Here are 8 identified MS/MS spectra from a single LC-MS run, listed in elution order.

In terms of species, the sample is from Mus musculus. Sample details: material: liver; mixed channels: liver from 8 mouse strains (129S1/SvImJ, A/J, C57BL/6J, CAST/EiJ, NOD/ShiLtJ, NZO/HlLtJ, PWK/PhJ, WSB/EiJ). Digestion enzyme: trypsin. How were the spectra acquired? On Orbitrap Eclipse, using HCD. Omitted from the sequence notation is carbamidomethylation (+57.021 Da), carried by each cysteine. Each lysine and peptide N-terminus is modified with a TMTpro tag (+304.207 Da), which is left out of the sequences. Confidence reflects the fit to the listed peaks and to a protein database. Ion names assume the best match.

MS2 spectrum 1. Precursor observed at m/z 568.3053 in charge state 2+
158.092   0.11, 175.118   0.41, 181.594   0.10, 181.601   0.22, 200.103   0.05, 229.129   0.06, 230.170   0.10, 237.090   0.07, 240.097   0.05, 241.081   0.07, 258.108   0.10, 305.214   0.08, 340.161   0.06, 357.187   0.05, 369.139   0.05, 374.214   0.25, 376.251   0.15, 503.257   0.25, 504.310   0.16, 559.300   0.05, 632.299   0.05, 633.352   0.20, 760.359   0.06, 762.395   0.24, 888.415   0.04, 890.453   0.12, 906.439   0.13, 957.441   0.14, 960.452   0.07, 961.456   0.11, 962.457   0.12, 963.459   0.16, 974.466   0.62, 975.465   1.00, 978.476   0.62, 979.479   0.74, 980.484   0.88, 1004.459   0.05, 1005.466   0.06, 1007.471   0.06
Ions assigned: 175.118 is y1 | 374.214 is y3 | 503.257 is y4 | 632.299 is y5 | 760.359 is y6 | 376.251 is b1 | 504.310 is b2 | 633.352 is b3 | 762.395 is b4 | 890.453 is b5 | 158.092 is y1-17 | 229.129 is y2-17 | 357.187 is y3-17 | 559.300 is precursor-18(2+) | 305.214 is tag ion
Sequences that fit:
#1 AQEEQAR | 0.99
Intensity explained: 28%; Species: Mus musculus

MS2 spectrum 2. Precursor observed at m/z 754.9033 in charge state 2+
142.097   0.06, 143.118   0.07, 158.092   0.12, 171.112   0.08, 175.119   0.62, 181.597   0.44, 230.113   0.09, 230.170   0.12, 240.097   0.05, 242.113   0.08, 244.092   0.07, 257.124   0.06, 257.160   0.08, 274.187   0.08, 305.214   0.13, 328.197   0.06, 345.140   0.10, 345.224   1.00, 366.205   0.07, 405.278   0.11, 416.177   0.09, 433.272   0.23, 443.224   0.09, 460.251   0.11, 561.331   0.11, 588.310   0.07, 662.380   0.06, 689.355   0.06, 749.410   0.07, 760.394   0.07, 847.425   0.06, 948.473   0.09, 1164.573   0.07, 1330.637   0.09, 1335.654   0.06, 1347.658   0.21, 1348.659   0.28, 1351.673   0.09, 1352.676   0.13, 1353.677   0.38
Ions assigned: 175.119 is y1 | 274.187 is y2 | 345.224 is y3 | 460.251 is y4 | 588.310 is y5 | 689.355 is y6 | 760.394 is y7 | 847.425 is y8 | 948.473 is y9 | 433.272 is b1 | 561.331 is b2 | 662.380 is b3 | 749.410 is b4 | 1164.573 is b8 | 158.092 is y1-17 | 257.160 is y2-17 | 328.197 is y3-17 | 443.224 is y4-17 | 405.278 is a1 | 143.118 is internal-AV-28 | 171.112 is internal-AV | 230.113 is internal-QT | 244.092 is internal-QD | 345.140 is internal-TQD | 416.177 is internal-ATQD | 305.214 is tag ion
Sequences that fit:
#1 QQTSATQDAVR | 0.99
Intensity explained: 64%; Species: Mus musculus

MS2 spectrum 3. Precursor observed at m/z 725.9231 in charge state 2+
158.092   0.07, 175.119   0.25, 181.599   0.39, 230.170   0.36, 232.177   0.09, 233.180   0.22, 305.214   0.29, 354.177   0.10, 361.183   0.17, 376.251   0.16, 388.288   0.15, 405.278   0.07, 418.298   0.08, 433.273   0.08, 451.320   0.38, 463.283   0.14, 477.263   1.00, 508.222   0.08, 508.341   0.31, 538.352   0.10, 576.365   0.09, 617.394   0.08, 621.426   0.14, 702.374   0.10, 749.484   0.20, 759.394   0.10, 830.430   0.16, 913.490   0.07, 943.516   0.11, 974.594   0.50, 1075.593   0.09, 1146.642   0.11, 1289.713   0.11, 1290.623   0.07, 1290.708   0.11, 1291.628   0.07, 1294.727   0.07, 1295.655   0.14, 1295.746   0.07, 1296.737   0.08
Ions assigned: 451.320 is y1 | 538.352 is y2 | 1075.593 is y7 | 376.251 is b1 | 463.283 is b2 | 576.365 is b3 | 913.490 is b6 | 305.214 is tag ion
Sequences that fit:
#1 ASISYSSK | 0.90
Intensity explained: 19%; Species: Mus musculus
Likely co-fragmented peptide: GDPQGALGK [z=2] - 477.263 is b2 | 508.341 is y2 | 621.426 is y3 | 702.374 is b4 | 749.484 is y5 | 759.394 is b5 | 830.430 is b6 | 943.516 is b7 | 974.594 is y7

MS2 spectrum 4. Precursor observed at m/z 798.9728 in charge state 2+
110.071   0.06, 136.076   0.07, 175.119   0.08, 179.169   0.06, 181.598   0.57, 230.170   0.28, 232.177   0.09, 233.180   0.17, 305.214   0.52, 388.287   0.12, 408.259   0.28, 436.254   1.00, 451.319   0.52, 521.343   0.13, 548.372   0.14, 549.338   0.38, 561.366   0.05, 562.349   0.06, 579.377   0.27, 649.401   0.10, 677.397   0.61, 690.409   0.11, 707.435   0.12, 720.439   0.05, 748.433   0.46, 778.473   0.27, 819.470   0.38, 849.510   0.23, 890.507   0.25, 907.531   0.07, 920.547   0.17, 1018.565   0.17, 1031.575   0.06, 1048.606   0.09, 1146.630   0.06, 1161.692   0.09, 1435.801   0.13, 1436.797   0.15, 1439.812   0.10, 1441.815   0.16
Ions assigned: 451.319 is y1 | 579.377 is y2 | 707.435 is y3 | 778.473 is y4 | 849.510 is y5 | 920.547 is y6 | 1048.606 is y7 | 1161.692 is y8 | 436.254 is b1 | 549.338 is b2 | 677.397 is b3 | 748.433 is b4 | 819.470 is b5 | 890.507 is b6 | 1018.565 is b7 | 1146.630 is b8 | 561.366 is y2-18 | 562.349 is y2-17 | 690.409 is y3-17 | 1031.575 is y7-17 | 408.259 is a1 | 521.343 is a2 | 649.401 is a3 | 720.439 is a4 | 305.214 is tag ion
Sequences that fit:
#1 MIQAAAQQK | 0.99
Intensity explained: 74%; Species: Mus musculus

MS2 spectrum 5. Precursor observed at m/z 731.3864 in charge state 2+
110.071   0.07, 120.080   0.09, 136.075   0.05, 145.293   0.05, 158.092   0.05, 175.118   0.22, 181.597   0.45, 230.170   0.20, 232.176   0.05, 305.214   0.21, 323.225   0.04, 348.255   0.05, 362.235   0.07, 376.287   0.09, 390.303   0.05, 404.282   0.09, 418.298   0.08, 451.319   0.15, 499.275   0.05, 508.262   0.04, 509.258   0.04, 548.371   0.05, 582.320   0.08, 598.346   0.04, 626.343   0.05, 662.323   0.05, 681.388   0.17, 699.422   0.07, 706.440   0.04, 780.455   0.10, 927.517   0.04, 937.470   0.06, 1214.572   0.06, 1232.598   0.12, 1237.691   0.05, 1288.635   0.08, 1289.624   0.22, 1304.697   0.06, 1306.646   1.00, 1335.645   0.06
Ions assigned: 175.118 is y1 | 937.470 is y9 | 362.235 is b1 | 582.320 is b3 | 681.388 is b4 | 780.455 is b5 | 927.517 is b6 | 158.092 is y1-17 | 120.080 is Imm-F | 136.075 is Imm-Y | 305.214 is tag ion
Sequences that fit:
#1 GYGVVFSSGER | 0.99
Intensity explained: 25%; Species: Mus musculus

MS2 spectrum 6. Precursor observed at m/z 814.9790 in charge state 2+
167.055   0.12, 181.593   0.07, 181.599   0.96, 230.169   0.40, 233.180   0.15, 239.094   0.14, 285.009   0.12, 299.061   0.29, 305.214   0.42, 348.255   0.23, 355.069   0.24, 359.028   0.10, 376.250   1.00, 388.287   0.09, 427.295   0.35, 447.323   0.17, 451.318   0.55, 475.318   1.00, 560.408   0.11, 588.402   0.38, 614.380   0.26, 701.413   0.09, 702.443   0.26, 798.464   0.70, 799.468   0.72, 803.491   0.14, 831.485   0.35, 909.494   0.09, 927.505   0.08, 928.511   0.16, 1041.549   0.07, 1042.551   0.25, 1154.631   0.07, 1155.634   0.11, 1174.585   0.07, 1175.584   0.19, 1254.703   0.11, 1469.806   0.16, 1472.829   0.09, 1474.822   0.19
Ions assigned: 451.318 is y1 | 614.380 is y2 | 701.413 is y3 | 798.464 is y4 | 927.505 is y5 | 1041.549 is y6 | 1154.631 is y7 | 376.250 is b1 | 475.318 is b2 | 588.402 is b3 | 702.443 is b4 | 831.485 is b5 | 909.494 is y5-18 | 348.255 is a1 | 447.323 is a2 | 560.408 is a3 | 803.491 is a5 | 305.214 is tag ion
Sequences that fit:
#1 AVINEPSYK | 0.99
Intensity explained: 54%; Species: Mus musculus

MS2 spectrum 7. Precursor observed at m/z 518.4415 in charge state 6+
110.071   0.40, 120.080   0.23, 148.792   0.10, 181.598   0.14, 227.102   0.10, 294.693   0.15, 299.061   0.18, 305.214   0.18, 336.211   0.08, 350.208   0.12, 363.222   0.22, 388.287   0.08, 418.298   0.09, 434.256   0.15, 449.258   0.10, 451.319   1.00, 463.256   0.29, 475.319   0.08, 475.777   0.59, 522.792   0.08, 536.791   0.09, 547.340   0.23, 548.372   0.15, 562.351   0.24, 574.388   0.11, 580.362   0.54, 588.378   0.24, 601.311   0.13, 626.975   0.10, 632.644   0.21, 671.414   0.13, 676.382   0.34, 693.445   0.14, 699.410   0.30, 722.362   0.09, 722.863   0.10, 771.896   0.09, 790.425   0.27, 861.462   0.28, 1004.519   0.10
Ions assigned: 451.319 is y1 | 588.378 is y2 | 294.693 is y2(2+) | 363.222 is y3(2+) | 475.777 is y5(2+) | 418.298 is b1 | 562.351 is b3 | 699.410 is b4 | 350.208 is b4(2+) | 463.256 is b6(2+) | 536.791 is b7(2+) | 601.311 is b8(2+) | 722.362 is b11(2+) | 771.896 is b12(2+) | 632.644 is b15(3+) | 671.414 is a4 | 227.102 is internal-PE | 110.071 is Imm-H | 120.080 is Imm-F | 305.214 is tag ion | 722.863 is b11(2+)+i
Sequences that fit:
#1 LSGHPEFEAGNVHTDFIPQHHK | 0.99
Intensity explained: 61%; Species: Mus musculus

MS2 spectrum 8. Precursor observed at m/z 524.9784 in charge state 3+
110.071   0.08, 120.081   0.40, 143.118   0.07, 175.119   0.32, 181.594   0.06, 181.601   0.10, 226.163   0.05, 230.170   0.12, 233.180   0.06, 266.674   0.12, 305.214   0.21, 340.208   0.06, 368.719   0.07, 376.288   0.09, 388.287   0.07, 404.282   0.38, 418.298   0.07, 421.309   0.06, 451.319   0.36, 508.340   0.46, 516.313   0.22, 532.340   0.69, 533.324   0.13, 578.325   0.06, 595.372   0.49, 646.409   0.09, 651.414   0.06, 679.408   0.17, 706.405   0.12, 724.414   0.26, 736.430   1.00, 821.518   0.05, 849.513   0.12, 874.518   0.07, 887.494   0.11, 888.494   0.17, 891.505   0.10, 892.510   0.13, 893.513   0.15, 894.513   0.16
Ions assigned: 451.319 is y1 | 226.163 is y1(2+) | 508.340 is y2 | 595.372 is y3 | 724.414 is y4 | 894.513 is y6 | 404.282 is b1 | 532.340 is b2 | 679.408 is b3 | 736.430 is b4 | 849.513 is b5 | 706.405 is y4-18 | 376.288 is a1 | 651.414 is a3 | 821.518 is a5 | 120.081 is Imm-F | 305.214 is tag ion
Sequences that fit:
#1 VQFGIESGK | 0.99
Intensity explained: 67%; Species: Mus musculus